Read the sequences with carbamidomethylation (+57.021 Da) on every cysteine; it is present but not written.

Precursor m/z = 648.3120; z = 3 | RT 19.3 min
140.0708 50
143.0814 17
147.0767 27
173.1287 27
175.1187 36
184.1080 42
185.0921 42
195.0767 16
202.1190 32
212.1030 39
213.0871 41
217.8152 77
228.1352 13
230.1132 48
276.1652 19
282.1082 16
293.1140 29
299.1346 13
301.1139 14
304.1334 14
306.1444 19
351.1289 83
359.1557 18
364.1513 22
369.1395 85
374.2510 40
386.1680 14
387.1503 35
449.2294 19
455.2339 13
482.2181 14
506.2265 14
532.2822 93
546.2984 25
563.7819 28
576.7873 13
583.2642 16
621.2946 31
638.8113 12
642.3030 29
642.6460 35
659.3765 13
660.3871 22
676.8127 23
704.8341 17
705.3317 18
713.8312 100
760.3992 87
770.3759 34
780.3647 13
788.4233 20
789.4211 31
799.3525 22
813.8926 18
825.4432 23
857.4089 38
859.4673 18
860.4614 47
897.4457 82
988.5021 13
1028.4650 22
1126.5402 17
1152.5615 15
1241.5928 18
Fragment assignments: 175.12 y1 +R; 276.17 y2 +T; 532.28 y5 +GQA; 760.40 y7 +LD; 897.45 y8 +H; 449.23 y8++; 563.78 y10++ +TQ; 1241.59 y11 +D; 621.29 y11++; 713.83 y13++ +GQ; 770.38 y14++ +L; 813.89 y15++ +S; 857.41 y16++ +S; 230.11 b2 +QT; 676.81 y12-NH3++; 704.83 y13-H2O++; 212.10 b2-H2O; 213.09 b2-NH3; 299.13 b3-H2O; 386.17 b4-H2O; 387.15 b4-NH3; 799.35 b8-H2O; 1028.47 b10-H2O; 583.26 b11-H2O++; 202.12 a2; 642.30 parent-H2O+++; 301.11 int. GQD; 705.33 y13-H2O++ iso1
Top candidate: QTSSLGQDTQHLDGQATR 99%
PTMs: none; Formula: C77H127N27O32; Monoisotopic mass: 1941.9140 Da; Precursor error: +0.1 ppm; Intensity explained: 50%; Bonds covered: 11 of 17; Species: Bos taurus; Neutral mass: 1941.914 Da; Order not shown by the fragments: Q1-T2, G6-Q7, T9-Q10, L12-D13, G14-A16

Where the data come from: The sample is from Bos taurus. The protein sample was treated with trypsin for digestion. Instrument = Q Exactive HF; fragmentation = HCD.